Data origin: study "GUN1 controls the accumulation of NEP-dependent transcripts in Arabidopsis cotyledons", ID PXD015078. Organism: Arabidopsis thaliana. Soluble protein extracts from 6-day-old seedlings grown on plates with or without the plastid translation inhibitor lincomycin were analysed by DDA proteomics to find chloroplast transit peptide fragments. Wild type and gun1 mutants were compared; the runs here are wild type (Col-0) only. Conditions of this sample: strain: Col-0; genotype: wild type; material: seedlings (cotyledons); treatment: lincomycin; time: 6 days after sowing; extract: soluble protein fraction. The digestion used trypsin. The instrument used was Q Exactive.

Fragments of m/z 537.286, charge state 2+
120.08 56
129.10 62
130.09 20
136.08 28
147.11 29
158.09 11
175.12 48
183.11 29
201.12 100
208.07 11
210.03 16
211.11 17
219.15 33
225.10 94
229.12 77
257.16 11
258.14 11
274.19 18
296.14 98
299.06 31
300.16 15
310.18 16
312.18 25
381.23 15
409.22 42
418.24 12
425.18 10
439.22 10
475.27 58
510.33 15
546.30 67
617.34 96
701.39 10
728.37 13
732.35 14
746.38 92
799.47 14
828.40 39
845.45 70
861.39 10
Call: EVVEAAGGSVR, probability 0.99
Mods: none | Theoretical neutral mass: 1072.5513 Da | Bonds covered: 7 of 10 | Source protein: Ribosomal protein L18e/L15 superfamily protein (MUB3.19, Q9FLF3) | Residues: 203-213 | Observed mass: 1072.557 Da | Order not fixed by the main ion series: E1-V2, G7-S9
Assignments: y1 at 175.12; y2 at 274.19; y5 at 475.27; y6 at 546.30; y7 at 617.34; y8 at 746.38; y9 at 845.45; b2 at 229.12; y1-NH3 at 158.09; y2-NH3 at 257.16; y8-H2O at 728.37; b2-H2O at 211.11; b3-H2O at 310.18; b4-H2O at 439.22; a2 at 201.12; internal-VEA at 300.16